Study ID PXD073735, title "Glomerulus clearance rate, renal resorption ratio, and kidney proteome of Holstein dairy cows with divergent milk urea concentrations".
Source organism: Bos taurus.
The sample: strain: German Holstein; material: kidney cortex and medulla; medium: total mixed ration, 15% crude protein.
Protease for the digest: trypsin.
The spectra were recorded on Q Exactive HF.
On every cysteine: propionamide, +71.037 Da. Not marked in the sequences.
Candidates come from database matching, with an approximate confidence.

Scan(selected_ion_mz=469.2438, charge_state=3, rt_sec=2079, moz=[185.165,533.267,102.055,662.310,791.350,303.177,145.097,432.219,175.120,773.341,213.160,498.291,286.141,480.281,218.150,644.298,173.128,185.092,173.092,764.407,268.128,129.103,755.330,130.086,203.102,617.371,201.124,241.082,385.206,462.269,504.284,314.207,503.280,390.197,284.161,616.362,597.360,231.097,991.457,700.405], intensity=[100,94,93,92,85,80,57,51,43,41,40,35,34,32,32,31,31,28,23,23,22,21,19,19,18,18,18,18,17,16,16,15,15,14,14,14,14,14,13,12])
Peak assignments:
102.055,Imm-E
173.128,internal-TV-CO
175.120,y1
185.092,internal-TT-H2O
185.165,a2
201.124,internal-TV
203.102,internal-TT
213.160,b2
231.097,internal-ET
303.177,y2
314.207,b3
432.219,y3
498.291,b5-H2O
533.267,y4
597.360,b6-H2O
644.298,y5-H2O
662.310,y5
773.341,y6-H2O
791.350,y6
Candidate sequences:
#1 VITTTVEETEQR (99%)
Error: -0.0 ppm | Matched intensity: 67% | Cleavages seen: 8 of 11 | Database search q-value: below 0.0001 | Precursor neutral mass: 1404.710 Da | Order taken from the database: V1-I2, T4-V6